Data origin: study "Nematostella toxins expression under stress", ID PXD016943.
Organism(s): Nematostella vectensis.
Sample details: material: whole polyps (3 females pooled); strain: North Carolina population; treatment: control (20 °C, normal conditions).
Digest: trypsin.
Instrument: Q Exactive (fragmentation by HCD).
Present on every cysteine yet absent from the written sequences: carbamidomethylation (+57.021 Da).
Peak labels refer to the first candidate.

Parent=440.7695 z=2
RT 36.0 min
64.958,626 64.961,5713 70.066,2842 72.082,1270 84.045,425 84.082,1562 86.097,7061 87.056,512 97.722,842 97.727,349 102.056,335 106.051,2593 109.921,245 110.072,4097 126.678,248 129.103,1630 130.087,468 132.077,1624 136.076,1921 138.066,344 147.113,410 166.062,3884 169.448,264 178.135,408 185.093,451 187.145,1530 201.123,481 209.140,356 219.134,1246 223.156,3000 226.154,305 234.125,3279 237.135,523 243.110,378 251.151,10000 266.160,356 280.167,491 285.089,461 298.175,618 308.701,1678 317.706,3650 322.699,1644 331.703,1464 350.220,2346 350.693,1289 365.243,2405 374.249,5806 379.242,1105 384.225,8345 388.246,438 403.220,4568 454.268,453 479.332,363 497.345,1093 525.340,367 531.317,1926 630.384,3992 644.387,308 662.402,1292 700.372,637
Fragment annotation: 106.051 y1+, 219.134 y2+, 403.220 y4+, 531.317 y5+, 266.160 y5++, 630.384 y6+, 384.225 y7++, 251.151 b2+, 350.220 b3+, 662.402 b6+, 331.703 b6++, 388.246 b7++, 201.123 y2-H2O+, 644.387 b6-H2O+, 322.699 b6-H2O++, 379.242 b7-H2O++, 223.156 a2+, 185.093 internal PS, 209.140 internal HV-CO, 226.154 internal KP, 237.135 internal HV, 280.167 internal PSI-H2O, 298.175 internal PSI, 70.066 Imm-P, 72.082 Imm-V, 84.082 Imm-K-NH3, 86.097 Imm-L/I, 110.072 Imm-H
Best match: LHVKPSIS
Est. probability: 0.99
Elemental formula: C40H69N11O11; Theoretical neutral mass: 879.5178 Da; Precursor mass error: +7.5 ppm; Matched intensity: 60%; Cleavages seen: 6 of 7; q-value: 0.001; Species: Nematostella vectensis; Precursor neutral mass: 879.524 Da; Order not shown by the fragments: P5-S6